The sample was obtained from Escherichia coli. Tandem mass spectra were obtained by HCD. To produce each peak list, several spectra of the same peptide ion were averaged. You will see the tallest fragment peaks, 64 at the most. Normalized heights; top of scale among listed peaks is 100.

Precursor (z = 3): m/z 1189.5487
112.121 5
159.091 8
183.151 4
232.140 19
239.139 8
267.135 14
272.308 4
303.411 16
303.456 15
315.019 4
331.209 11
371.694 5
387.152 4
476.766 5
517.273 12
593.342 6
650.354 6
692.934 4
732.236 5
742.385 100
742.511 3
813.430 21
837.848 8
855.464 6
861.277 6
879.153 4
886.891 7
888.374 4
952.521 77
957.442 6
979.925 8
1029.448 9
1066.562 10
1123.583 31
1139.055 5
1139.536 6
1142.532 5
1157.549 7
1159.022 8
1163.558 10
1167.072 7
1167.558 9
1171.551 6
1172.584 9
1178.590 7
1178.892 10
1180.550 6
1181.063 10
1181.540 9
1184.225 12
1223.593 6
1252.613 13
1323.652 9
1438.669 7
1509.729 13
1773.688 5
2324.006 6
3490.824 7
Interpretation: IIHTQGYPM(+15.99)C(+57.02)PDDEVWVADAEGNPLPQGEVGR
Confidence in the match: 0.99
Matched intensity: 61% | Bond coverage: 17 of 31 | Protein: Enterobactin synthase component E (entE, P10378) | Residues: 351-382 | Taxon: Escherichia coli
Annotated peaks:
112.121 5 n/a
159.091 8 immonium W
183.151 4 n/a
232.140 19 y2
239.139 8 n/a
267.135 14 n/a
272.308 4 n/a
303.411 16 n/a
303.456 15 n/a
315.019 4 n/a
331.209 11 y3
371.694 5 y7(2+)
387.152 4 internal ADAE
476.766 5 y9(2+)
517.273 12 y5
593.342 6 b5
650.354 6 b6
692.934 4 n/a
732.236 5 internal PM(+15.99)C(+57.02)PDD
742.385 100 y7
742.511 3 n/a
813.430 21 b7
837.848 8 n/a
855.464 6 y8
861.277 6 n/a
879.153 4 n/a
886.891 7 b15(2+)
888.374 4 n/a
952.521 77 y9
957.442 6 n/a
979.925 8 b16(2+)
1029.448 9 b17(2+)
1066.562 10 y10
1123.583 31 y11
1139.055 5 n/a
1139.536 6 n/a
1142.532 5 n/a
1157.549 7 n/a
1159.022 8 n/a
1163.558 10 n/a
1167.072 7 n/a
1167.558 9 n/a
1171.551 6 n/a
1172.584 9 n/a
1178.590 7 n/a
1178.892 10 n/a
1180.550 6 n/a
1181.063 10 n/a
1181.540 9 n/a
1184.225 12 n/a
1223.593 6 n/a
1252.613 13 y12
1323.652 9 y13
1438.669 7 y14
1509.729 13 y15
1773.688 5 n/a
2324.006 6 n/a
3490.824 7 n/a